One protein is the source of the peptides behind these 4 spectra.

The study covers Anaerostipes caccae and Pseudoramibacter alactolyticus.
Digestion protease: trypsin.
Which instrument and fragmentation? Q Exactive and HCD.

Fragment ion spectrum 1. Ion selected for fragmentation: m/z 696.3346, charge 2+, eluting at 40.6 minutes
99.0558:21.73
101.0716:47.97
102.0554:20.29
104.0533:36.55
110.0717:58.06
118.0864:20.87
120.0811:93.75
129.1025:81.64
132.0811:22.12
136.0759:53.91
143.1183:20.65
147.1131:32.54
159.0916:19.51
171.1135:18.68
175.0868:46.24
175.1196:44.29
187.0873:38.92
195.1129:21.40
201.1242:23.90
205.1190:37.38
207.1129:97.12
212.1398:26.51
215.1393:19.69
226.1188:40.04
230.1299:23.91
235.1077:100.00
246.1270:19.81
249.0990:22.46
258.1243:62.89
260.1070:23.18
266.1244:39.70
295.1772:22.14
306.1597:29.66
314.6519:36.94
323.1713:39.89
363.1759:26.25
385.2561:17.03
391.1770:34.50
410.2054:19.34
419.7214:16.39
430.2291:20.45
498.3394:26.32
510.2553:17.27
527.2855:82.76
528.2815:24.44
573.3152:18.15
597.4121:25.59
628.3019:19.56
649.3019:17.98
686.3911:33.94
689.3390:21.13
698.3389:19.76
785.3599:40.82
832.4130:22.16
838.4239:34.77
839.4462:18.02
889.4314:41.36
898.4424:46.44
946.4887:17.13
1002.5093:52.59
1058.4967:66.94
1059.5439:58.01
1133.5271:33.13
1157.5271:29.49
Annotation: y1 +K 147.1131 | y4 +FTD 510.2553 | y6 +ST 698.3389 | y7 +S 785.3599 | y8 +L 898.4424 | y9 +C(cam) 1058.4967 | b2 +SF 235.1077 | y1-H2O 129.1025 | a2 207.1129 | imm. F 120.0811
Interpretation: SFVC(cam)LSSTFTDK
Estimated probability: 99%
Likely co-fragmented peptide: FWGLGADGTVGANK, charge 2, m/z 696.85; its peaks: b3 391.1770 | y9 832.4130 | y10 889.4314 | y12 1059.5439

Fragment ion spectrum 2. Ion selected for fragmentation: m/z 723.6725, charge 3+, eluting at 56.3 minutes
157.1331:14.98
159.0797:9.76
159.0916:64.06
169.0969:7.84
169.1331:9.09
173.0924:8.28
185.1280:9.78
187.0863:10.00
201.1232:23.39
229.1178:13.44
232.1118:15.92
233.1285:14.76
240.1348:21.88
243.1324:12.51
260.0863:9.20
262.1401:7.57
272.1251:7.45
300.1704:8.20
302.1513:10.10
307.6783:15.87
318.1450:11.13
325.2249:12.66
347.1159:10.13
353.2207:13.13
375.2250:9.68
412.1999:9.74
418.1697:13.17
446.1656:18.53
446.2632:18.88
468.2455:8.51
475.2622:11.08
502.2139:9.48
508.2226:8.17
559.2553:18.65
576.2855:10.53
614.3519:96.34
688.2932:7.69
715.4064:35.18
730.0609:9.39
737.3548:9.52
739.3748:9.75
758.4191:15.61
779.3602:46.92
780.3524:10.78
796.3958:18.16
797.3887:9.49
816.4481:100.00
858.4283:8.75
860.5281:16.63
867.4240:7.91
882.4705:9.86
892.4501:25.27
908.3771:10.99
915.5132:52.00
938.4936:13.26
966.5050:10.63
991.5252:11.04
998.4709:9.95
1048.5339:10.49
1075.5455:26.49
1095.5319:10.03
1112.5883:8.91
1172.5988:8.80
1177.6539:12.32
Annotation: y2 +DK 262.1401 | y3 +L 375.2250 | y4 +A 446.2632 | y6 +PA 614.3519 | y6(2+) 307.6783 | y7 +T 715.4064 | y8 +T 816.4481 | y9 +V 915.5132 | y10 +C(cam) 1075.5455 | b3 +SGD 260.0863 | b4 +W 446.1656 | b5 +L 559.2553 | b6 +E 688.2932 | b8 +YG 908.3771 | a4 418.1697 | internal-AL-CO 157.1331 | internal-PA 169.0969 | internal-AL 185.1280 | internal-VT 201.1232 | internal-LD 229.1178 | internal-PAA 240.1348 | internal-LE 243.1324 | internal-WL 300.1704 | internal-WC(cam) 347.1159 | internal-PAAL 353.2207 | internal-PAALD 468.2455 | imm. W 159.0916
Interpretation: SGDWLEYGWC(cam)VTTPAALDK
Estimated probability: 99%
Likely co-fragmented peptide: KISFVATLPYGVIGDTDIMK, charge 3, m/z 723.40; its peaks: y7 779.3602 | b8 860.5281 | y8 892.4501 | y10 1048.5339

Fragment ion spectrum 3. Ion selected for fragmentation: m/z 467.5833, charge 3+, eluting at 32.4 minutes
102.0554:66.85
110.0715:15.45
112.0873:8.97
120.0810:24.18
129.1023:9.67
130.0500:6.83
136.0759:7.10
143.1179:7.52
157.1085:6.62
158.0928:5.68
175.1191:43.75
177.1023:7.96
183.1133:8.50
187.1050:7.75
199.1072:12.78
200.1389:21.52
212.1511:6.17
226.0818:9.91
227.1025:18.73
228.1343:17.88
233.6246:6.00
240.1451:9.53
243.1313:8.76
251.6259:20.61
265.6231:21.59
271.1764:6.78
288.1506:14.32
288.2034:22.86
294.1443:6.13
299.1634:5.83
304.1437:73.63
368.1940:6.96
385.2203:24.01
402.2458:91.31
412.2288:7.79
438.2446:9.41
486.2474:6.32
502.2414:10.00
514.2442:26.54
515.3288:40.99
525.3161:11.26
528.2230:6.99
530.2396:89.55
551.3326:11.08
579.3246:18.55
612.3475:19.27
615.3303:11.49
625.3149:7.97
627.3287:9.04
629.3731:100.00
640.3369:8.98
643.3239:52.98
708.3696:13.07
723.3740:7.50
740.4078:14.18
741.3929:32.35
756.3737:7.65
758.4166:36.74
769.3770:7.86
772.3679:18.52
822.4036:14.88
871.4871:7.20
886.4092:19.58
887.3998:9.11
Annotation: y1 +R 175.1191 | y2 +I 288.2034 | y3 +N 402.2458 | y4 +I 515.3288 | y5 +N 629.3731 | y6 +E 758.4166 | b2 +RM(ox) 304.1437 | b4 +PE 530.2396 | b4(2+) 265.6231 | b5 +L 643.3239 | b6 +E 772.3679 | b7 +N 886.4092 | y1-H2O 157.1085 | y1-NH3 158.0928 | y2-NH3 271.1764 | y3-NH3 385.2203 | y5-NH3 612.3475 | y6-H2O 740.4078 | y6-NH3 741.3929 | b2-CH4SO 240.1451 | b5-CH4SO 579.3246 | b5-H2O 625.3149 | b6-CH4SO 708.3696 | a4 502.2414 | a5 615.3303 | internal-PE-CO 199.1072 | internal-NI-CO 200.1389 | internal-PE 227.1025 | internal-NI 228.1343 | imm. E 102.0554 | imm. R-NH3 112.0873
Interpretation: RM(ox)PELENINIR
Estimated probability: 99%

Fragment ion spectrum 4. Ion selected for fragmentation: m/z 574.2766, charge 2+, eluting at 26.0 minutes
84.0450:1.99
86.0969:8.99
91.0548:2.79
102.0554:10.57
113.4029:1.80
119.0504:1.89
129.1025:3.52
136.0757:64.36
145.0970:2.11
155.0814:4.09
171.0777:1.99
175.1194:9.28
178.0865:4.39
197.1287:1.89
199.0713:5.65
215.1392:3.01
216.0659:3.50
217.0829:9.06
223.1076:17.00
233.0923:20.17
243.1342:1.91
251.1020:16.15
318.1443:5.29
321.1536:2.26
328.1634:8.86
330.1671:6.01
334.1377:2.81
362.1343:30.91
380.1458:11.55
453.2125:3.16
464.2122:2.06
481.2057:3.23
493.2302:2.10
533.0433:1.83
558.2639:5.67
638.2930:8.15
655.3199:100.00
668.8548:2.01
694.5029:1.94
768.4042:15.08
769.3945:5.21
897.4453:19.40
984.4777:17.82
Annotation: y1 +R 175.1194 | y4 +GYY 558.2639 | y5 +P 655.3199 | y5(2+) 328.1634 | y6 +L 768.4042 | y7 +E 897.4453 | y8 +S 984.4777 | b2 +YS 251.1020 | b3 +E 380.1458 | b4 +L 493.2302 | y2-NH3 321.1536 | y5-NH3 638.2930 | b2-H2O 233.0923 | b3-H2O 362.1343 | a2 223.1076 | internal-PG 155.0814 | internal-SE-H2O 199.0713 | internal-EL-CO 215.1392 | internal-SE 217.0829 | internal-EL 243.1342 | internal-PGY 318.1443 | internal-SEL 330.1671 | internal-PGYY 481.2057 | imm. E-H2O 84.0450 | imm. L/I 86.0969 | imm. E 102.0554 | imm. Y 136.0757
Interpretation: YSELPGYYR
Estimated probability: 99%

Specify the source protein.
Butyryl-CoA:acetate CoA-transferase (ANACAC_01149, B0MC58, Anaerostipes caccae).

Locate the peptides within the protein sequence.
SGDWLEYGWCVTTPAALDK (23-41), RMPELENINIR (46-56), YSELPGYYR (103-111), SFVCLSSTFTDK (359-370).

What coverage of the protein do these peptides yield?
51 of the 446 residues, or 11%.